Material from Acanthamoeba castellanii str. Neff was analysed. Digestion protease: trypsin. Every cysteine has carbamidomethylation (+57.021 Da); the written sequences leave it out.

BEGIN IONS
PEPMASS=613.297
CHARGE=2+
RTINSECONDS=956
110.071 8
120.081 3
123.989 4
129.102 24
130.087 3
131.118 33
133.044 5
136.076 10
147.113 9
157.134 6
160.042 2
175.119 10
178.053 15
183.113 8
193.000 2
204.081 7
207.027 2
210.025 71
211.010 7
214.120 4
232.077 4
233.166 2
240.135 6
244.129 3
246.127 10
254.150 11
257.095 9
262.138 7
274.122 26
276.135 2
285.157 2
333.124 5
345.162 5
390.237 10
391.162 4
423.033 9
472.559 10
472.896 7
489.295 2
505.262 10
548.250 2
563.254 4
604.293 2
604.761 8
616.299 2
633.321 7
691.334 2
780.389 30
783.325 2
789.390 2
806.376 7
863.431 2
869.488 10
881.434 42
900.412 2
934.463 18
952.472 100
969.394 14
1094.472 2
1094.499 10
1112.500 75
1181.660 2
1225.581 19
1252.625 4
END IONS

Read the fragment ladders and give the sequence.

Precursor m/z 613.297 at 2+ works out to 1224.579 Da neutral mass.

With water plus a proton (19.018) as the starting point, the y ladder from the C-terminus reads:
y1 147.113: +128.095 = K
y2 262.138: +115.025 = D
y3 390.237: +128.099 = K
y4 505.262: +115.025 = D
y5 633.321: +128.059 = Q
y6 780.389: +147.068 = F
y7 881.434: +101.045 = T
y8 952.472: +71.038 = A
y9 1112.500: +160.028 = C(+57.02)
Subtracting the last y ion from MH+: 113.09 = L/I

The b series is read from the N-terminus and starts from a proton (1.007):
b2 274.122: +273.115 = possibly C(+57.02) + L/I, or S + W
b3 345.162: +71.040 = A

Spectrum assigned to LCATFQDKDK (calc. 1224.581 Da). The masses do not tell L from I, so that choice is not read from the ladders.

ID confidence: very high, 99%
Interpreted peaks: y8 = 952.47, y9 = 1112.50, y7 = 881.43, y6 = 780.39, b2 = 274.12, y1-H2O = 129.10, precursor = 1225.58, y8-H2O = 934.46, y9-H2O = 1094.50, y4 = 505.26, y3 = 390.24, a2 = 246.13, y1 = 147.11, y5 = 633.32, y2 = 262.14, internal-CA-CO = 204.08, C(cam) immonium = 133.04, internal-CAT = 333.12, b3 = 345.16, internal-CA = 232.08, internal-FQD = 391.16, y1-NH3 = 130.09, F immonium = 120.08, y2-H2O = 244.13, y5-NH3 = 616.30, y7-H2O = 863.43, precursor-H2O++ = 604.29, internal-FQ = 276.14